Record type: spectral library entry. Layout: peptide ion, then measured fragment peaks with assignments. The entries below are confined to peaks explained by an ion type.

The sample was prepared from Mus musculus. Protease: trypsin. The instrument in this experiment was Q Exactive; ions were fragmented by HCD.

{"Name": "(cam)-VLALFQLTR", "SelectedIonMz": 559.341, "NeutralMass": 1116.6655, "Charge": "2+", "x": [101.071, 120.081, 129.102, 157.133, 158.092, 175.119, 185.129, 187.142, 197.128, 215.139, 233.164, 242.148, 242.186, 259.141, 261.158, 270.180, 276.134, 332.196, 341.217, 372.223, 517.306, 664.376, 777.461, 848.496, 961.584], "RelativeIntensity": [5, 28, 100, 7, 5, 19, 8, 3, 4, 7, 4, 3, 52, 2, 5, 16, 4, 2, 11, 2, 4, 16, 19, 78, 20], "annotation": ["imm. Q", "imm. F", "a1", "int(LA-28)", "y1-17", "y1", "int(LA)", "int(LT-28)", "int(LT-18)", "int(LT)", "int(LF-28)", "int(QL)", "a2", "y2-17", "int(LF)", "b2", "int(FQ)", "int(ALF)", "b3", "y3-17", "y4", "y5", "y6", "y7", "y8"]}
Estimated confidence: 85%